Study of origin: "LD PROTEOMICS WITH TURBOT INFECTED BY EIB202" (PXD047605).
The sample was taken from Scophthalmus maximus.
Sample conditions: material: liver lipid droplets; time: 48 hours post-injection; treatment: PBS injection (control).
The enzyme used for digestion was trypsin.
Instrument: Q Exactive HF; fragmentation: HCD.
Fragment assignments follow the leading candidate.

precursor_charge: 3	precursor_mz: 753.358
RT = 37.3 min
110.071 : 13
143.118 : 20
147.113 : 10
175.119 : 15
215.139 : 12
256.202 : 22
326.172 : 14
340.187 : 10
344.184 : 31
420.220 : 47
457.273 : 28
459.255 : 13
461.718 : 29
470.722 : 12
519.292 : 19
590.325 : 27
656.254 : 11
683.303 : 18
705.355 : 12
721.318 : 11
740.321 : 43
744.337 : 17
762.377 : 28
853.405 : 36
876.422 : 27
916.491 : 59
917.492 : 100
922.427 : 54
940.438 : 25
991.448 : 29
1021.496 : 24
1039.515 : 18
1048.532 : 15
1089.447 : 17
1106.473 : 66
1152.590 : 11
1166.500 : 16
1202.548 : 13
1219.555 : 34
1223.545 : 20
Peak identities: 175.119 = y1, 420.220 = y4, 519.292 = y5, 590.325 = y6, 705.355 = y7, 762.377 = y8, 876.422 = y9, 991.448 = y10, 1106.473 = y11, 1219.555 = y12, 683.303 = b6, 740.321 = b7, 853.405 = b8, 940.438 = b9, 470.722 = b9²⁺, 1039.515 = b10, 1152.590 = b11, 1089.447 = y11-NH3, 922.427 = b9-H2O, 461.718 = b9-H2O²⁺, 1021.496 = b10-H2O, 110.071 = imm(H)
Proposed peptide: HSELSEGISVLDDNGDAVGTSR
Confidence: 99%
Formula: C91H148N28O39; Monoisotopic mass: 2257.0458 Da; Bonds covered: 14 of 21; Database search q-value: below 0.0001; Protein's organism: Scophthalmus maximus; Order not fixed by the main ion series: H1-E6, G19-S21